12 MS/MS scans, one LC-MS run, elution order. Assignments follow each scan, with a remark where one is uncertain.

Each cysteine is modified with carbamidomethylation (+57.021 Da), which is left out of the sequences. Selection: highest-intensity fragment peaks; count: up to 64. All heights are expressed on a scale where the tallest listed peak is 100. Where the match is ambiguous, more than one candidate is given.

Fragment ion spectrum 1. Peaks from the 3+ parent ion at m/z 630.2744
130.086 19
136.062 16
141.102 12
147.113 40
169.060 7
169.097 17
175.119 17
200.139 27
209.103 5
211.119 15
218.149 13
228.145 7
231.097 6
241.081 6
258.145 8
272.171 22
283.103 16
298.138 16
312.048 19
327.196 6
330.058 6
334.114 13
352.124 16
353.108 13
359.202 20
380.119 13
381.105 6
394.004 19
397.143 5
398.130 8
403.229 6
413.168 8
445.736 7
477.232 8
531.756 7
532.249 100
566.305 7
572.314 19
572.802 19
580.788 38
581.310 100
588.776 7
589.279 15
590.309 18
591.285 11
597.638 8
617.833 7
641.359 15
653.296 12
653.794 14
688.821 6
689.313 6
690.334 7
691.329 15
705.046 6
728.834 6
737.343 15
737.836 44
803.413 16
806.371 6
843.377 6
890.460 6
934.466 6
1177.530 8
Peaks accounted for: 147.113 (y1 +K), 691.329 (y6), 890.460 (y8 +AK), 445.736 (y8 2+), 531.756 (y10 2+ +GD), 1177.530 (y11 +D), 589.279 (y11 2+), 653.794 (y12 2+ +E), 689.313 (y13 2+ +A), 737.836 (y14 2+ +P), 130.086 (y1-NH3), 258.145 (y2-H2O), 728.834 (y14-H2O 2+), 843.377 (y16-NH3 2+), 169.060 (b2-H2O), 283.103 (b3-H2O), 397.143 (b4-H2O), 398.130 (b4-NH3), 298.138 (int(PAE)), 413.168 (int(PAED))
Top candidate: DANNPAEDGDAKTDQAQ(+0.98)K - weak; DANNPAEDGDAKTDQ(+0.98)AQK - very weak
The fragments leave the site open.
Precursor neutral mass: 1887.801 Da

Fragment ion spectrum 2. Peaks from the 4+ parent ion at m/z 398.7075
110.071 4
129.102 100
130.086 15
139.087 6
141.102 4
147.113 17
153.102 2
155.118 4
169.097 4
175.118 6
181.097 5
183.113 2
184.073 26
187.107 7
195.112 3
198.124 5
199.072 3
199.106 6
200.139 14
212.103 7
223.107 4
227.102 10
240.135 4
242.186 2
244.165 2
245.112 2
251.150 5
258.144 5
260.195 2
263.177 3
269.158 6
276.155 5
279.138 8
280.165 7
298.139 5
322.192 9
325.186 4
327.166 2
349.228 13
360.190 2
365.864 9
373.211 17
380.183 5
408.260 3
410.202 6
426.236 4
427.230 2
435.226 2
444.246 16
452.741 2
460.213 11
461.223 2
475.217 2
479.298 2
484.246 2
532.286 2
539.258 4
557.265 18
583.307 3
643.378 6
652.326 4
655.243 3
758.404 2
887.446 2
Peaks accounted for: 147.113 (y1 +K), 260.195 (y2 +L), 244.165 (y4 2+ +LN), 199.106 (b2 +TP), 327.166 (b3 +Q), 129.102 (y1-H2O), 130.086 (y1-NH3), 242.186 (y2-H2O), 181.097 (b2-H2O)
Top candidate: TPQISM(+15.99)SDIDLNLK selected as M+1 - very weak
Precursor neutral mass: 1590.801 Da (M+1 peak)

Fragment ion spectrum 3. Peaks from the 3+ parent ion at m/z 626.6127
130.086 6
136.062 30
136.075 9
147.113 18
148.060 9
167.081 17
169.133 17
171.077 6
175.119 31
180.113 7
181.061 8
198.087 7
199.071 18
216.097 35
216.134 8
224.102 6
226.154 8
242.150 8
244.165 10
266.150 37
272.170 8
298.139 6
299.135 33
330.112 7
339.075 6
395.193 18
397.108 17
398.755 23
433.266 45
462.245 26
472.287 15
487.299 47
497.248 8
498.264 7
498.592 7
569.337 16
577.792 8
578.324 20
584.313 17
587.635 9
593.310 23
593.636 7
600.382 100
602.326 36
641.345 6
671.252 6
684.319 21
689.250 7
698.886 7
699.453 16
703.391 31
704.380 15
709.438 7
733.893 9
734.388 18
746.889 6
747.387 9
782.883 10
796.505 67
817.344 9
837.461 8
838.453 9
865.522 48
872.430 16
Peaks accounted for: 147.113 (y1 +K), 244.165 (y2 +P), 487.299 (y4 +SR), 600.382 (y5 +I), 699.453 (y6 +V), 796.505 (y7 +P), 398.755 (y7 2+), 216.097 (b2 +TN), 397.108 (b3 +T(+79.97)), 817.344 (b14 2+), 130.086 (y1-NH3), 226.154 (y2-H2O), 865.522 (y8-H3PO4), 433.266 (y8-H3PO4 2+), 569.337 (y11-H3PO4 2+), 198.087 (b2-H2O), 199.071 (b2-NH3), 299.135 (b3-H3PO4), 216.134 (int(SK))
Top candidate: TNT(+79.97)MNGSKS(+79.97)PVISRPK selected as M+1 - strong; TNT(+79.97)MN(+0.98)GS(+79.97)KSPVISRPK - very weak
Molecular formula: C71H127N23O30P2S
Cleavages seen: 8 of 15
Precursor neutral mass: 1876.816 Da (M+1 peak)

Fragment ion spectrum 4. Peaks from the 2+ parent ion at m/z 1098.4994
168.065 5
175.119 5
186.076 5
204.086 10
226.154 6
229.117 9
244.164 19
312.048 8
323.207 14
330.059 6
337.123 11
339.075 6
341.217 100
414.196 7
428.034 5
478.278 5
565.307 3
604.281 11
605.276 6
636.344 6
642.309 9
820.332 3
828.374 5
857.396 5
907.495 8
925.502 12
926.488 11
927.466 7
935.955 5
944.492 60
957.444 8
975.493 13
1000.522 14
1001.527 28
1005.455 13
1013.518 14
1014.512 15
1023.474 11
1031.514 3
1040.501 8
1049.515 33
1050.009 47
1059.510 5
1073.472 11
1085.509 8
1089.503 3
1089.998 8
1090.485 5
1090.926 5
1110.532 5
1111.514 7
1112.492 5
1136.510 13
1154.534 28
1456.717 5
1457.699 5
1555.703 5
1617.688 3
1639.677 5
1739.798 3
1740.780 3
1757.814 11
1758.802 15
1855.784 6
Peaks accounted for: 244.164 (y2 +PK), 341.217 (y3 +P), 478.278 (y4 +H), 565.307 (y5 +S), 636.344 (y6 +A), 944.492 (y9 +PPN), 229.117 (b2 +VE), 642.309 (b6), 828.374 (b8 +GE), 1085.509 (b10 +EK), 1855.784 (b17), 226.154 (y2-H2O), 323.207 (y3-H2O), 926.488 (y9-H2O), 927.466 (y9-NH3), 1013.518 (y10-H3PO4), 1456.717 (y14-H3PO4), 1154.534 (b11-H3PO4), 1757.814 (b17-H3PO4), 1049.515 (prec-H3PO4 2+), 1089.503 (prec-H2O 2+), 1089.998 (prec-NH3 2+), 414.196 (int(LGQN(+0.98))), 604.281 (int(PPNASH)), 1050.009 (prec-H3PO4 2+ iso1)
Top candidate: VELGQN(+0.98)GEEKS(+79.97)PPNASHPPK - strong
Molecular formula: C90H143N26O36P
Cleavages seen: 10 of 19
Precursor neutral mass: 2194.984 Da

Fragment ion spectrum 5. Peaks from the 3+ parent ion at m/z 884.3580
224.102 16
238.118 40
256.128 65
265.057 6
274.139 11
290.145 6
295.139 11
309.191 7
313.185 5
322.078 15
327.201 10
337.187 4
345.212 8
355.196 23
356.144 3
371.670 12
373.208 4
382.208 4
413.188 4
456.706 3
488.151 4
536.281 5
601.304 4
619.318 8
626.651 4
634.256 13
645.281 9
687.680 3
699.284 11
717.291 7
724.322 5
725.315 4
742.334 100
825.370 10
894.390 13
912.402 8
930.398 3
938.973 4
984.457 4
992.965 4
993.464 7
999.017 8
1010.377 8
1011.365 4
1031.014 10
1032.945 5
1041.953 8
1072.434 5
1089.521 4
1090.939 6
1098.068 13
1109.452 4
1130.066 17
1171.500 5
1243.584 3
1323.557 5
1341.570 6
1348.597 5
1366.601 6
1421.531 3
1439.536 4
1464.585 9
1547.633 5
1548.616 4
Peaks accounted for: 290.145 (y2 +DR), 645.281 (y5 +PEE), 742.334 (y6 +P), 371.670 (y6 2+), 1010.377 (y8 +ST(+79.97)), 1109.452 (y9 +V), 1464.585 (y12 +PEE), 274.139 (b3 +ATT), 373.208 (b4 +V), 724.322 (y6-H2O), 825.370 (y7-H3PO4), 413.188 (y7-H3PO4 2+), 912.402 (y8-H3PO4), 456.706 (y8-H3PO4 2+), 1366.601 (y12-H3PO4), 1547.633 (y13-H3PO4), 930.398 (y16-H3PO4 2+), 1090.939 (y19-H3PO4 2+), 256.128 (b3-H2O), 355.196 (b4-H2O), 634.256 (b12-NH3 2+), 345.212 (a4), 265.057 (int(S(+79.97)P)), 313.185 (int(PSK)), 322.078 (int(PGS(+79.97))), 356.144 (int(PEE))
Top candidate: ATTVPGS(+79.97)PSKT(+79.97)PEEVST(+79.97)PPEEDR - moderate; ATTVPGS(+79.97)PS(+79.97)KTPEEVST(+79.97)PPEEDR - very weak
The fragments leave the site open.
Precursor neutral mass: 2650.052 Da

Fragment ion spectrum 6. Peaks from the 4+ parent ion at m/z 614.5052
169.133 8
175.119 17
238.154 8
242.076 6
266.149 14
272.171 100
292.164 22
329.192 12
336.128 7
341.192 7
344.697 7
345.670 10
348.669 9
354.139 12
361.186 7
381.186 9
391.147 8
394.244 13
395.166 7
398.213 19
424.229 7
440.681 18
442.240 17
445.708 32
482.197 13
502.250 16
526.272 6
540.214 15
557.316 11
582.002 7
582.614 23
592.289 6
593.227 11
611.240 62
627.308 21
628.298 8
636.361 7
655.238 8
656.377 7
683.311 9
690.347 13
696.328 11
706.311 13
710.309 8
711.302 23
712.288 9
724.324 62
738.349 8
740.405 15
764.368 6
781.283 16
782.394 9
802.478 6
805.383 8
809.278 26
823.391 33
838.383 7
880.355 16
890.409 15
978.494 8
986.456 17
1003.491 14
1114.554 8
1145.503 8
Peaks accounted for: 175.119 (y1 +R), 272.171 (y2 +P), 540.214 (y4 +TS(+79.97)), 655.238 (y5 +D), 354.139 (b3 +TDH), 482.197 (b5 +GA), 611.240 (b6 +E), 724.324 (b7 +I), 823.391 (b8 +V), 986.456 (b9 +Y), 1114.554 (b10 +K), 341.192 (y3-H3PO4), 442.240 (y4-H3PO4), 781.283 (y7-H3PO4), 391.147 (y7-H3PO4 2+), 880.355 (y8-H3PO4), 440.681 (y8-H3PO4 2+), 336.128 (b3-H2O), 593.227 (b6-H2O), 706.311 (b7-H2O), 805.383 (b8-H2O), 592.289 (b11-H3PO4 2+), 690.347 (b13-H3PO4 2+), 696.328 (a7), 292.164 (int(YK)), 395.166 (int(HGAE))
Top candidate: TDHGAEIVYKS(+79.97)PVVS(+79.97)GDTS(+79.97)PR - strong
Molecular formula: C95H154N27O43P3
Cleavages seen: 11 of 20
Precursor neutral mass: 2453.992 Da

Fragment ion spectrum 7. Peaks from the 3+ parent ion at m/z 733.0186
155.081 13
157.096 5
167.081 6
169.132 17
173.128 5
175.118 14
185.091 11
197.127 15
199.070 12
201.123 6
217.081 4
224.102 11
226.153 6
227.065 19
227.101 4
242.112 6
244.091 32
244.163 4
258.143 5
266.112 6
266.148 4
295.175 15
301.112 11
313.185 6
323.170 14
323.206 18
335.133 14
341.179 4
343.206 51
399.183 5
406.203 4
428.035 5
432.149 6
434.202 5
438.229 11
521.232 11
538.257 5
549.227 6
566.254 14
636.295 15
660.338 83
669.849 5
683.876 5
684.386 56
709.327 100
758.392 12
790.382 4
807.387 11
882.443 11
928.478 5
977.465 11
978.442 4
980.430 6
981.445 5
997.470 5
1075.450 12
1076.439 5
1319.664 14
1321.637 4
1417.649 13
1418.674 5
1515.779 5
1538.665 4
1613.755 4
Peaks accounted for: 175.118 (y1 +R), 343.206 (y3 +PA), 684.386 (y6 +PMI), 980.430 (y8 +ES(+79.97)), 1417.649 (y12), 709.327 (y12 2+), 1613.755 (y14 +PV), 807.387 (y14 2+), 977.465 (y18 2+), 244.091 (b2 +DQ), 301.112 (b3 +G), 882.443 (y8-H3PO4), 997.470 (y9-H3PO4), 1319.664 (y12-H3PO4), 660.338 (y12-H3PO4 2+), 1515.779 (y14-H3PO4), 758.392 (y14-H3PO4 2+), 928.478 (y18-H3PO4 2+), 227.065 (b2-NH3), 566.254 (b6-H2O), 155.081 (int(GP)), 157.096 (int(PS-CO)), 167.081 (int(PS-H2O)), 169.132 (int(VP-CO)), 185.091 (int(PS)), 197.127 (int(VP)), 224.102 (int(GPS-H2O)), 226.153 (int(PK)), 242.112 (int(GPS)), 323.206 (int(PPK)), 341.179 (int(PKN(+0.98))), 438.229 (int(PPKN(+0.98)))
Top candidate: DQGPSVPVPPKN(+0.98)ES(+79.97)PMIPAR - strong
Molecular formula: C92H150N25O33PS
Cleavages seen: 8 of 19
Precursor neutral mass: 2196.034 Da

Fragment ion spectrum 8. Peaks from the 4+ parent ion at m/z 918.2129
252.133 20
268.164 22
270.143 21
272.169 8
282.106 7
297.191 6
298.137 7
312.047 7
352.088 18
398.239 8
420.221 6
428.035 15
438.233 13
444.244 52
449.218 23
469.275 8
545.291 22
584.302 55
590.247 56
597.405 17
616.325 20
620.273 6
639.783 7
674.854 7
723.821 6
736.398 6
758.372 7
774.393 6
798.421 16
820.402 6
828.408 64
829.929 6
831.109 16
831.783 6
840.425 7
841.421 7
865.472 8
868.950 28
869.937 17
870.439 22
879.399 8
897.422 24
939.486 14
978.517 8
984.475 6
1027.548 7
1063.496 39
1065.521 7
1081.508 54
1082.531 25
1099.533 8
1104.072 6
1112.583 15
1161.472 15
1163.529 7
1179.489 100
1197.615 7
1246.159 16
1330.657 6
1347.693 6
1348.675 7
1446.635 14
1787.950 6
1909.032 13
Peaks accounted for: 444.244 (y4), 545.291 (y5 +T), 616.325 (y6 +A), 828.408 (y8 +PD), 1179.489 (y11 +PSS(+79.97)), 590.247 (y11 2+), 639.783 (y12 2+ +V), 1446.635 (y14 +PA), 723.821 (y14 2+), 270.143 (b3 +TPA), 398.239 (b4 +K), 469.275 (b5 +A), 584.302 (b6 +D), 865.472 (b9 +PAL), 897.422 (y9-H3PO4), 449.218 (y9-H3PO4 2+), 1081.508 (y11-H3PO4), 1161.472 (y11-H2O), 1348.675 (y14-H3PO4), 252.133 (b3-H2O), 268.164 (int(PAV)), 297.191 (int(PAK)), 298.137 (int(PEA)), 352.088 (int(PSS(+79.97))), 438.233 (int(PAPTA))
Top candidate: TPAKADPALLNNHSNLKPAPTAPAVPSS(+79.97)PDATPEAK selected as M+1 - very weak; TPAKADPALLN(+0.98)NHSNLKPAPTAPAVPS(+79.97)SPDATPEAK - very weak; TPAKADPALLNN(+0.98)HSNLKPAPTAPAVPS(+79.97)SPDATPEAK - very weak; TPAKADPALLNNHSN(+0.98)LKPAPTAPAVPS(+79.97)SPDATPEAK - very weak
Precursor neutral mass: 3668.822 Da (M+1 peak)

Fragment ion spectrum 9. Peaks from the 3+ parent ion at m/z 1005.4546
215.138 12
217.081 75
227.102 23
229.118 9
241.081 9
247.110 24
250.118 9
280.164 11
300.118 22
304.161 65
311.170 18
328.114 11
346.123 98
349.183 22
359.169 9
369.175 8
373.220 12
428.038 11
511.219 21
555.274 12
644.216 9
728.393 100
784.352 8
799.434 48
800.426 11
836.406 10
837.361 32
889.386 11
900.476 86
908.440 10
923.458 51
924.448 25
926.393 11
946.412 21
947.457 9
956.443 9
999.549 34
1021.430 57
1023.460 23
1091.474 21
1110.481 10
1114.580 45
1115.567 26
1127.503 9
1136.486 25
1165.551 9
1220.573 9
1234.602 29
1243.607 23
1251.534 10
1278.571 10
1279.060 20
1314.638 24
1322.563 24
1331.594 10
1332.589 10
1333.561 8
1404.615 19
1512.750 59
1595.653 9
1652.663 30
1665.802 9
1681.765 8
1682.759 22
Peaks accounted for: 304.161 (y2 +ER), 728.393 (y6), 799.434 (y7 +A), 900.476 (y8 +T), 999.549 (y9 +V), 1114.580 (y10 +D), 1243.607 (y11 +E), 1314.638 (y12 +A), 1512.750 (y14 +PT), 1278.571 (y24 2+), 217.081 (b2 +SE), 346.123 (b3 +E), 328.114 (b3-H2O), 1404.615 (b14-H3PO4)
Top candidate: SEELGS(+79.97)ETSDAKSTPTAEDVTAPLVDER - very weak; SEELGSETSDAKST(+79.97)PTAEDVTAPLVDER - very weak; SEELGSETS(+79.97)DAKSTPTAEDVTAPLVDER - very weak; SEELGSETSDAKS(+79.97)TPTAEDVTAPLVDER - very weak
The fragments leave the site open.
Precursor neutral mass: 3013.342 Da

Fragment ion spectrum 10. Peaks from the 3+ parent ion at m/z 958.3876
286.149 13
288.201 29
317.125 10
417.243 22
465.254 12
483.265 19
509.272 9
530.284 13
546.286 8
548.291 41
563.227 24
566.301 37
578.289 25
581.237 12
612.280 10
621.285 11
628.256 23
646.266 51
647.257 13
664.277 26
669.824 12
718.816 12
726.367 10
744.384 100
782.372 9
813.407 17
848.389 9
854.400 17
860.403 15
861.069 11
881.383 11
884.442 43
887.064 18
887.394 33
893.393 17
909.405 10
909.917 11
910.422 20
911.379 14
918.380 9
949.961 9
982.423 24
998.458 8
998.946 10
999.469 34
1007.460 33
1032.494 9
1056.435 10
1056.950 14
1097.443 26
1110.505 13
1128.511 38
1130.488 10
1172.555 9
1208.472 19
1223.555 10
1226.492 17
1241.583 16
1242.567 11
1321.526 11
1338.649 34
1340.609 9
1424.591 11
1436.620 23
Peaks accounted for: 288.201 (y2 +LR), 417.243 (y3 +E), 546.286 (y4 +E), 744.384 (y6 +PT), 911.379 (y7 +S(+79.97)), 982.423 (y8 +A), 1097.443 (y9 +D), 1226.492 (y10 +E), 1436.620 (y12 +PI), 718.816 (y12 2+), 1056.435 (y18 2+), 286.149 (b2 +ER), 581.237 (b4 +S(+79.97)K), 726.367 (y6-H2O), 813.407 (y7-H3PO4), 884.442 (y8-H3PO4), 999.469 (y9-H3PO4), 1128.511 (y10-H3PO4), 1208.472 (y10-H2O), 1241.583 (y11-H3PO4), 1338.649 (y12-H3PO4), 669.824 (y12-H3PO4 2+), 1007.460 (y18-H3PO4 2+), 483.265 (b4-H3PO4), 563.227 (b4-H2O), 664.277 (b5-H3PO4), 509.272 (int(PPSNL))
Top candidate: ERS(+79.97)KT(+79.97)PPSNLS(+79.97)PIEDAS(+79.97)PTEELR - moderate; ERS(+79.97)KTPPS(+79.97)NLS(+79.97)PIEDAS(+79.97)PTEELR - very weak
The fragments leave the site open.
Precursor neutral mass: 2872.141 Da

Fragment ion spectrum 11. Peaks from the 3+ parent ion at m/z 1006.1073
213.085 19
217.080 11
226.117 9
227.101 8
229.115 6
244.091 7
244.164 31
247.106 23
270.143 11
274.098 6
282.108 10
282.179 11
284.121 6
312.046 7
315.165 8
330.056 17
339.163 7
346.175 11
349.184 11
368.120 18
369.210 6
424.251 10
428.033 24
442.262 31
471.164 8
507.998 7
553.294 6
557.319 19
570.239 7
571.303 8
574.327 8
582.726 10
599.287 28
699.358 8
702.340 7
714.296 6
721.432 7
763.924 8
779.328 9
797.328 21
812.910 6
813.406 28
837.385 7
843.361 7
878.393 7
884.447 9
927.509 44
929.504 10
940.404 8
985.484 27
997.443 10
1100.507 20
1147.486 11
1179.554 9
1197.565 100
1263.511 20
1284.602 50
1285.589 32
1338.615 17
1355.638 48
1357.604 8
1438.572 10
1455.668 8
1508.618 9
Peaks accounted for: 244.164 (y2 +PK), 442.262 (y4 +PT), 571.303 (y5 +E), 699.358 (y6 +Q), 813.406 (y7 +N), 884.447 (y8 +A), 985.484 (y9 +T), 1100.507 (y10 +D), 1197.565 (y11 +P), 599.287 (y11 2+), 1284.602 (y12 +S), 1355.638 (y13 +A), 368.120 (b3 +SLS(+79.97)), 424.251 (y4-H2O), 553.294 (y5-H2O), 1179.554 (y11-H2O), 1338.615 (y13-NH3), 270.143 (b3-H3PO4), 797.328 (b8-H3PO4), 997.443 (b10-H3PO4), 1263.511 (b12-H3PO4), 213.085 (int(PD)), 217.080 (int(ES)), 227.101 (int(EP))
Top candidate: SLS(+79.97)PDDAESLS(+79.97)VLSVASPDTANQEPTPK selected as M+1 - weak; S(+79.97)LSPDDAESLS(+79.97)VLSVASPDTANQEPTPK selected as M+1 - very weak; SLS(+79.97)PDDAES(+79.97)LSVLSVASPDTANQEPTPK selected as M+1 - very weak
The fragments leave the site open.
Precursor neutral mass: 3015.300 Da (M+1 peak)

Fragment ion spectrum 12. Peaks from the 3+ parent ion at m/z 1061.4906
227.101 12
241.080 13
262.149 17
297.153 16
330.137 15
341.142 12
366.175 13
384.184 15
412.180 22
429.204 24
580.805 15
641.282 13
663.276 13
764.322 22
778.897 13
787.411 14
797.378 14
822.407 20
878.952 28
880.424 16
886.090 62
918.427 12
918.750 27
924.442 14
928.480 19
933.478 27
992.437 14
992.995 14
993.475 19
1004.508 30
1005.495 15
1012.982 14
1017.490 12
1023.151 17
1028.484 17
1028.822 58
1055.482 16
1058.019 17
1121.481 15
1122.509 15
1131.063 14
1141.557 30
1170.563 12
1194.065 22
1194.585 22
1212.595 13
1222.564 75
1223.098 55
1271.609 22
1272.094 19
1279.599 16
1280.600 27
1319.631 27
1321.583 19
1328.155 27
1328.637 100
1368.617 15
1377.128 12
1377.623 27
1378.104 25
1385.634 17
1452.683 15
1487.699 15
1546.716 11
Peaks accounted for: 580.805 (y12 2+), 778.897 (y16 2+), 822.407 (y17 2+ +S), 878.952 (y18 2+ +L), 928.480 (y19 2+ +V), 992.995 (y20 2+ +E), 1131.063 (y22 2+ +FE), 1377.623 (y27 2+), 429.204 (b5), 641.282 (b7 +PN(+0.98)), 1194.065 (y24-H3PO4 2+), 1328.637 (y27-H3PO4 2+), 1368.617 (y27-H2O 2+), 1385.634 (y28-H3PO4 2+), 297.153 (b4-H2O), 412.180 (b5-NH3), 1028.822 (prec-H3PO4 3+), 1055.482 (prec-H2O 3+), 330.137 (int(GGTN))
Top candidate: VGGTNPN(+0.98)GGS(+79.97)FEEVLSSTAHASAQSLAGGSRR - strong
Molecular formula: C127H205N42O52P
Cleavages seen: 9 of 31
Precursor neutral mass: 3181.450 Da

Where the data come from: Species listed for the study: Macaca mulatta and Rattus norvegicus. Sample details: material: dorsolateral prefrontal cortex; time: 25.3 years of age; age group: aged; extract: heat-stable fraction, TiO2 phosphopeptide enrichment. Proteins were digested with trypsin. What were the spectra measured on? Q Exactive.